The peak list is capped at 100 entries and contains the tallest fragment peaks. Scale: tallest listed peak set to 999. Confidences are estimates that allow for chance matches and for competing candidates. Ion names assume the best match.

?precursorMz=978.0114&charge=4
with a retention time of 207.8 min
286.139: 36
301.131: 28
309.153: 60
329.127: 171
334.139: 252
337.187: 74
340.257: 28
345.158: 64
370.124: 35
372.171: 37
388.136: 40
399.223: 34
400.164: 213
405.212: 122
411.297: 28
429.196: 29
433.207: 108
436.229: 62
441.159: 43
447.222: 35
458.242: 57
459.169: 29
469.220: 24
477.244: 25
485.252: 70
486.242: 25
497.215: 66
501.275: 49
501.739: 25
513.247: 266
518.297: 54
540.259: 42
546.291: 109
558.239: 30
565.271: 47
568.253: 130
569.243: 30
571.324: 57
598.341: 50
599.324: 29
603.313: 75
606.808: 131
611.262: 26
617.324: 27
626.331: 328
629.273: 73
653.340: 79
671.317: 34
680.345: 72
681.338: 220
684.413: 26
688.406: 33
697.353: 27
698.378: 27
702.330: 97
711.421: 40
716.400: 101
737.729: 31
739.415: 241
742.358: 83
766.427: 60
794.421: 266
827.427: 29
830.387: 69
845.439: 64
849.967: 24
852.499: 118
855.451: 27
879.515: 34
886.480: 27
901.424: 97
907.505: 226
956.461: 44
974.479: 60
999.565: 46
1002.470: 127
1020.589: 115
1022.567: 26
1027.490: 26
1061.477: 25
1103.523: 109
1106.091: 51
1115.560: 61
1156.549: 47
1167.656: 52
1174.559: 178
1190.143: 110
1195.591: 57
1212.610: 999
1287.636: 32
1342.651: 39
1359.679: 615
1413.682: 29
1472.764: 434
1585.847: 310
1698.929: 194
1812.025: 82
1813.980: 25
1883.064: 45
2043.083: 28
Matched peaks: 286.139 (internal ADV); 329.127 (internal PAC[Carbamidomethyl]); 334.139 (b3); 337.187 (internal PAPA); 340.257 (internal LLL); 345.158 (internal C[Carbamidomethyl]AL); 370.124 (internal EEE-H2O); 388.136 (internal EEE); 399.223 (internal ADVL); 400.164 (internal APAC[Carbamidomethyl]); 405.212 (a4); 411.297 (internal ALLL); 429.196 (internal GLEE); 433.207 (b4); 436.229 (y3); 458.242 (internal C[Carbamidomethyl]ALL); 459.169 (internal EEEA); 497.215 (internal PAPAC[Carbamidomethyl]); 501.739 (y8++); 513.247 (internal PAC[Carbamidomethyl]AL); 518.297 (a5); 546.291 (b5); 565.271 (y4); 568.253 (internal PAPAC[Carbamidomethyl]A); 603.313 (b6); 606.808 (y10++); 626.331 (internal PAC[Carbamidomethyl]ALL); 680.345 (y11++); 688.406 (a7); 702.330 (y5); 716.400 (b7); 737.729 (y19+++); 827.427 (b8-H2O); 830.387 (y6); 845.439 (b8); 849.967 (y14++); 901.424 (y7); 956.461 (b9-H2O); 974.479 (b9); 1002.470 (y8); 1103.523 (b10); 1106.091 (y19++); 1115.560 (y9); 1156.549 (b11-H2O); 1174.559 (b11); 1190.143 (y21++); 1195.591 (y10-NH3); 1212.610 (y10); 1287.636 (b12); 1342.651 (y11-NH3); 1359.679 (y11); 1413.682 (b14-H2O); 1472.764 (y12); 1585.847 (y13); 1698.929 (y14); 1812.025 (y15); 1883.064 (y16); 2043.083 (y17)
Top candidate: FADVLGLEEEALGSVPAPAC[Carbamidomethyl]ALLLLFPLTAQHENFR
ID confidence: 0.99
Runners-up: n/a
Chemical formula: C179H278N44O52S; Bonds covered: 27 of 35; From protein: Ubiquitin carboxyl-terminal hydrolase (UCHL1, A0ABI7ZPN9); Residues: 152-187; Organism: Felis catus; Stretches of unproven order: F1-D3, G13-V15, P16-A17, P18-A19, N34-R36

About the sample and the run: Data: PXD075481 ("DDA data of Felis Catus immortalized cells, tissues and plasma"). The sample material stems from Felis catus. The sample: material: brain tissue; health: healthy. The proteins were cleaved with trypsin. The mass spectrometer used was Q Exactive HF, with HCD as the fragmentation method.